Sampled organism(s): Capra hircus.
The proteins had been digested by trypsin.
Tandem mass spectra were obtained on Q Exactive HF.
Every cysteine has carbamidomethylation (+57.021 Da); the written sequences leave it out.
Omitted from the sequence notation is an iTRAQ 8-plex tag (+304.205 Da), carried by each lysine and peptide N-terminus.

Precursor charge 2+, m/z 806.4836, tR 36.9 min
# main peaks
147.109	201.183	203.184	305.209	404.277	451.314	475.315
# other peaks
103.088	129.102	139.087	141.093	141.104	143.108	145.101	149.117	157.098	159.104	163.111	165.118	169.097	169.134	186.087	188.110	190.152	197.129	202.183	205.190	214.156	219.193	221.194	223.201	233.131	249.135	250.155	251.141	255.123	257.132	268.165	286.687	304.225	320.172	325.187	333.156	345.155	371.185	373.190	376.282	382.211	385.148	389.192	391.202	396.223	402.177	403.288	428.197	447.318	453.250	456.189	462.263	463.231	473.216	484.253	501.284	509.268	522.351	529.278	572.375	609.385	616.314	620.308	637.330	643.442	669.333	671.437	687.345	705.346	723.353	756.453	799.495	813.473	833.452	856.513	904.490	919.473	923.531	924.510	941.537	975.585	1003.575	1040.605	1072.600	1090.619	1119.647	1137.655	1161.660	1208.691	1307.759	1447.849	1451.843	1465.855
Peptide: VAPVQGFSAK
Match probability: 99%
Mods: only the fixed ones | Formula: C60[13C]14H122N18[15N]2O19 | Calculated monoisotopic mass: 1610.9606 Da | Share of listed intensity explained: 56% | Backbone bonds with an ion: 9 of 9 | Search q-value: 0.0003 | Protein: Cytochrome c oxidase subunit 4 (LOC102188434, A0A452EEG7) | Residues: 150-159 | Observed mass: 1610.953 Da
Peak identities: 169.097 = int AP, 169.134 = int PV-CO, 186.087 = int QG, 197.129 = int PV, 268.165 = int APV, 305.209 = intact tag, 325.187 = int PVQ, 333.156 = int QGF, 376.282 = a1, 396.223 = int APVQ, 404.277 = b1, 447.318 = a2, 451.314 = y1, 462.263 = y6-H2O²⁺, 475.315 = b2, 522.351 = y2, 529.278 = int PVQGF, 572.375 = b3, 609.385 = y3, 643.442 = a4, 671.437 = b4, 756.453 = y4, 799.495 = b5, 813.473 = y5, 856.513 = b6, 923.531 = y6-H2O, 924.510 = y6-NH3, 941.537 = y6, 975.585 = a7, 1003.575 = b7, 1040.605 = y7, 1072.600 = b8-H2O, 1090.619 = b8, 1119.647 = y8-H2O, 1137.655 = y8, 1161.660 = b9, 1208.691 = y9